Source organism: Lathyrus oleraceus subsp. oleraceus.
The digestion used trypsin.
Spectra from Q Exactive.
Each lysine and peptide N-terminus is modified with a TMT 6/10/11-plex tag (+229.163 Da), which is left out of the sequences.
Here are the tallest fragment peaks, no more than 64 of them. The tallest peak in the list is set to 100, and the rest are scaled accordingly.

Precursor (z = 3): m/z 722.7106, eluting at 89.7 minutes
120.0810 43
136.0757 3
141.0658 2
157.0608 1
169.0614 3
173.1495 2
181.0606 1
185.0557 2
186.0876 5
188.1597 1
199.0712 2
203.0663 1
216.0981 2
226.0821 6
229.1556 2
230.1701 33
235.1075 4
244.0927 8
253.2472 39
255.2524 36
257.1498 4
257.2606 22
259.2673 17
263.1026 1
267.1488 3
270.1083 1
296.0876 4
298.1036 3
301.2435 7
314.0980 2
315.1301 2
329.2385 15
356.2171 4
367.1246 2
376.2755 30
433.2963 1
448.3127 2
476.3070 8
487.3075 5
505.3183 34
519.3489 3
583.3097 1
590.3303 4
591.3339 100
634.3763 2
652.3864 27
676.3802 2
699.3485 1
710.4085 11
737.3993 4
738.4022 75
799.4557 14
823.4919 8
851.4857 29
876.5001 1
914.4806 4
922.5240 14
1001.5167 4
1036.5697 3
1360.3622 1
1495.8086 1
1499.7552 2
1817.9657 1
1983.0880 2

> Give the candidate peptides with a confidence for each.
#1 VFDFIANESDFFEK (0.99)

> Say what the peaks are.
376.2755 = y1 +K; 505.3183 = y2 +E; 652.3864 = y3 +F; 799.4557 = y4 +F; 914.4806 = y5 +D; 1001.5167 = y6 +S; 329.2385 = b1 +V; 476.3070 = b2 +F; 591.3339 = b3 +D; 738.4022 = b4 +F; 851.4857 = b5 +I; 922.5240 = b6 +A; 1036.5697 = b7 +N; 487.3075 = y2-H2O; 634.3763 = y3-H2O; 301.2435 = a1; 448.3127 = a2; 710.4085 = a4; 823.4919 = a5; 185.0557 = internal-SD-H2O; 186.0876 = internal-AN; 203.0663 = internal-SD; 216.0981 = internal-NE-CO; 226.0821 = internal-NE-H2O; 235.1075 = internal-FD-CO; 244.0927 = internal-NE; 263.1026 = internal-FD; 315.1301 = internal-ANE; 120.0810 = imm(F); 230.1701 = intact tag

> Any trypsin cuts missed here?
There are none.

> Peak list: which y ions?
y1, y2, y3, y4, y5 and y6.

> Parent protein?
CS domain-containing protein (KIW84_060972, A0A9D5A1N9, Pisum sativum), residues 46 to 59.